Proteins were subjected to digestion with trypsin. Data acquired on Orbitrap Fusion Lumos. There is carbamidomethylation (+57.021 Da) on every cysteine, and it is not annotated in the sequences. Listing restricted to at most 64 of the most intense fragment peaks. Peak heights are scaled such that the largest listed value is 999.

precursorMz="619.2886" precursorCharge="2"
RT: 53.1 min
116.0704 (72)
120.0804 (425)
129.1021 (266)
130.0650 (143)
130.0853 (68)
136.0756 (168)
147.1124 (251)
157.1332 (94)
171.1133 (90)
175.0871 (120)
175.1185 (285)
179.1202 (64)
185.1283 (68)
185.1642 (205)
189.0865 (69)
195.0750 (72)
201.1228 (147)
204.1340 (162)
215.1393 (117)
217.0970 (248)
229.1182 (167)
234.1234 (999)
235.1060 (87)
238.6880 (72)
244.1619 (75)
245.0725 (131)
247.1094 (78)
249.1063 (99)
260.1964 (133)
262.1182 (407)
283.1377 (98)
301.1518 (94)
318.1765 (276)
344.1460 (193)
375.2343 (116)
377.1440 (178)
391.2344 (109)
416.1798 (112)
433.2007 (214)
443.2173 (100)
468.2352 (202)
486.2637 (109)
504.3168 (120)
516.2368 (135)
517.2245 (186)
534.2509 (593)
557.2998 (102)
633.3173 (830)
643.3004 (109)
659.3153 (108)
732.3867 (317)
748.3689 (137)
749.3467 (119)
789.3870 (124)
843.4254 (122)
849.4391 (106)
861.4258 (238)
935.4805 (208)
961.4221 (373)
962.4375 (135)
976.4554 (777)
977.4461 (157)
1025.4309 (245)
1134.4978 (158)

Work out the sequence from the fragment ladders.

The 2+ precursor ion, m/z 619.2886, has neutral mass 1236.563 Da.

y series, read from the C-terminus, starting from water plus a proton (19.018):
y1 147.1124: +128.0946 = K
y2 204.1340: +57.0216 = G
y3 318.1765: +114.0425 = N
y4 433.2007: +115.0242 = D
y5 534.2509: +101.0502 = T
y6 633.3173: +99.0664 = V
y7 732.3867: +99.0694 = V
y8 861.4258: +129.0391 = E
y9 976.4554: +115.0296 = D
Intact peptide (MH+) less the final y ion: 261.11 = a gap, perhaps F + N

The b series is read from the N-terminus and starts from a proton (1.007):
b2 262.1182: +261.1109 = a gap, perhaps F + N
b3 377.1440: +115.0258 = D

From these steps alone: [261.1109]DEVVTDNGK.

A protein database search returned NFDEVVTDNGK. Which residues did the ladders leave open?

NF weighs 261.111, for the gap of 261.1109.
The peptide's calculated mass is 1236.562 Da.

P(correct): 99%
Fragment matches:
147.1124  y1
204.1340  y2
318.1765  y3
433.2007  y4
534.2509  y5
633.3173  y6
732.3867  y7
861.4258  y8
976.4554  y9
262.1182  b2
377.1440  b3
129.1021  y1-H2O
130.0853  y1-NH3
301.1518  y3-NH3
416.1798  y4-NH3
516.2368  y5-H2O
517.2245  y5-NH3
843.4254  y8-H2O
234.1234  a2
201.1228  VT internal
229.1182  EV internal
344.1460  DEV internal
120.0804  imm(F)